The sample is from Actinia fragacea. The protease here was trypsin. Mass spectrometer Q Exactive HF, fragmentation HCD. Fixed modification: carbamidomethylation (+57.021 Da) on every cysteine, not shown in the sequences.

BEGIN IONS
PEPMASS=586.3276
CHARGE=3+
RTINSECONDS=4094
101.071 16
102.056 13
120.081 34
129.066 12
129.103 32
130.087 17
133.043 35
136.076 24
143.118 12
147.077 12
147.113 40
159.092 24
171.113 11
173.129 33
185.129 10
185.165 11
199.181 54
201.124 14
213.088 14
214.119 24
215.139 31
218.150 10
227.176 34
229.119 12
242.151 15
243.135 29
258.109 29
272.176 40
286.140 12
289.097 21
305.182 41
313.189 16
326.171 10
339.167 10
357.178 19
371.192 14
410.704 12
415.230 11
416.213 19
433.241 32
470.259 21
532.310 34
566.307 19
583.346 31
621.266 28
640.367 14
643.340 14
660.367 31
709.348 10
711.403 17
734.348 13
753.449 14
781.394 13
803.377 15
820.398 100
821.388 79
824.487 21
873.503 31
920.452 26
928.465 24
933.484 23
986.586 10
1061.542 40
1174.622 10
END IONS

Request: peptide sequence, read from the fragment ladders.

With m/z 586.3276 and charge 3+, the precursor has a neutral mass of 1755.961 Da.

From the C-terminus, the y series, with water plus one proton (19.018) as its origin:
y1 147.113: +128.095 = K
y3 305.182: +158.069 = possibly A + S, or G + T
y4 433.241: +128.059 = Q
y5 532.310: +99.069 = V
y6 660.367: +128.057 = Q
y7 820.398: +160.031 = C(+57.02)
y8 933.484: +113.086 = L/I
y? 1061.542: +128.058 = possibly Q, or A + G
y? 1174.622: +113.080 = L/I
From the final y ion to the full peptide (MH+): 582.35 = a gap, left open

Here is the b series, read from the N-terminus and starting from a proton (1.007):
b2 227.176: +226.169 = a mass that would fit L/I + L/I
b? 583.346: +356.170 = a gap, left open
b? 753.449: +170.103 = possibly A + V, or G + L/I
b? 824.487: +71.038 = A

The complement of y 1061.542 lies 57.02 from b 753.449: G

Sequence with mass gaps: <226.169><356.170>LGALCQVQ<158.069>K. Each L may be isoleucine.

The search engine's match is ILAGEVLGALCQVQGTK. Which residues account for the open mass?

226.169: IL, 226.168 by calculation
356.170: AGEV, 356.170 by calculation
158.069: GT, 158.069 by calculation
Peptide mass: 1755.955 Da (calculated).

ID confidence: almost certain, 99%
Annotation: 101.071 (imm(Q)), 102.056 (imm(E)), 129.103 (y1-H2O), 130.087 (y1-NH3), 133.043 (imm(C(cam))), 147.113 (y1), 199.181 (a2), 227.176 (b2), 242.151 (internal-LAG), 258.109 (internal-AGE), 286.140 (internal-GEV), 305.182 (y3), 357.178 (internal-AGEV), 371.192 (internal-LAGE), 410.704 (y7 2+), 415.230 (y4-H2O), 416.213 (y4-NH3), 433.241 (y4), 532.310 (y5), 583.346 (b6), 643.340 (y6-NH3), 660.367 (y6), 753.449 (b8), 803.377 (y7-NH3), 820.398 (y7), 824.487 (b9), 933.484 (y8), 1061.542 (y10), 1174.622 (y11)